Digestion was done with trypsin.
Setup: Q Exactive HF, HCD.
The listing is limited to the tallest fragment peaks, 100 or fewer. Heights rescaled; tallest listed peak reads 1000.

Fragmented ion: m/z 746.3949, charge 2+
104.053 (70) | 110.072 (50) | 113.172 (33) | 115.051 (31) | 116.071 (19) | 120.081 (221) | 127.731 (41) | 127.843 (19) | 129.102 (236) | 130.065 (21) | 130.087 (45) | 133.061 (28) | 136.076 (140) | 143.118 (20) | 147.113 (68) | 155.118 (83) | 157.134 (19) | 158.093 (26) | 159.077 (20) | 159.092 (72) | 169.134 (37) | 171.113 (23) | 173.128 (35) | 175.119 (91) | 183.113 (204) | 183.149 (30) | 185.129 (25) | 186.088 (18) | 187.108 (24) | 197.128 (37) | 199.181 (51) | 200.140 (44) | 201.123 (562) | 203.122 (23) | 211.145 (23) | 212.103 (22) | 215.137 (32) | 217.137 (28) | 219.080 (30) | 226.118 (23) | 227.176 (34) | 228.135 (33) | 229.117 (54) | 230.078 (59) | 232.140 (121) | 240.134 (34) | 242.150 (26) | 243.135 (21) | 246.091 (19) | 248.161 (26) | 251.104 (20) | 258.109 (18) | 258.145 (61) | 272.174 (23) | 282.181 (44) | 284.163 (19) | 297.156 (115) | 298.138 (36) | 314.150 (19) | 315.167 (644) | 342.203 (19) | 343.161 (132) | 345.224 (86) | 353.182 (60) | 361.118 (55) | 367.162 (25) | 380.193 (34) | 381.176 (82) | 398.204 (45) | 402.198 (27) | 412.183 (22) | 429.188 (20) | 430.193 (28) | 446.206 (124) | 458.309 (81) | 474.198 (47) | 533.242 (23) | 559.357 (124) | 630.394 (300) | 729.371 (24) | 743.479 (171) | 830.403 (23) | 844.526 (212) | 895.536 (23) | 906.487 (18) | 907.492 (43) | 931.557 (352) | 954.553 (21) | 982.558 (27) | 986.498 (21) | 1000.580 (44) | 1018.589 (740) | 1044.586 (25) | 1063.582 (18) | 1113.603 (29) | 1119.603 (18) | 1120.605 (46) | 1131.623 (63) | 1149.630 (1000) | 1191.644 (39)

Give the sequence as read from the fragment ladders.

The precursor sits at m/z 746.3949 with charge 2+, so the neutral mass is 1490.775 Da.

From a start of water plus a proton (19.018), the y ions read from the C-terminal end:
y1 175.119: +156.101 = R
y2 232.140: +57.021 = G
y3 345.224: +113.084 = L/I
y4 458.309: +113.085 = L/I
y5 559.357: +101.048 = T
y6 630.394: +71.037 = A
y7 743.479: +113.085 = L/I
y8 844.526: +101.047 = T
y9 931.557: +87.031 = S
y10 1018.589: +87.032 = S
y11 1149.630: +131.041 = M
The last y ion falls 342.15 short of MH+, which corresponds to a gap (residues unknown)

The b ions, taken from the N-terminus, build up from a proton (1.007):
b? 115.051: +114.044 = perhaps N, or G + G
b? 230.078: +115.027 = D
b? 343.161: +113.083 = L/I
b? 474.198: +131.037 = M

Putting the steps together: {114.044}DLMSSTLATLLGR. This is not a full sequence. Mass does not tell L from I, so L stands for either.

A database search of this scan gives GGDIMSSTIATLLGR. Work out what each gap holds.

- GG: calculated 114.043, observed 114.044
Calculated mass 1490.776 Da; observed 1490.775 Da.

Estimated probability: 99%
Peak identities: 104.053 (M immonium), 115.051 (b2+), 143.118 (int(LG-CO)), 157.134 (int(IA-CO)), 158.093 (y1-NH3+), 171.113 (int(LG)), 175.119 (y1+), 185.129 (int(IA)), 197.128 (int(TI-H2O)), 199.181 (int(LL-CO)), 201.123 (int(DI-CO)), 215.137 (int(TI)), 219.080 (int(MS)), 227.176 (int(LL)), 229.117 (int(DI)), 230.078 (b3+), 232.140 (y2+), 315.167 (a4+), 343.161 (b4+), 345.224 (y3+), 446.206 (a5+), 458.309 (y4+), 474.198 (b5+), 559.357 (y5+), 630.394 (y6+), 743.479 (y7+), 844.526 (y8+), 931.557 (y9+), 1000.580 (y10-H2O+), 1018.589 (y10+), 1131.623 (y11-H2O+), 1149.630 (y11+)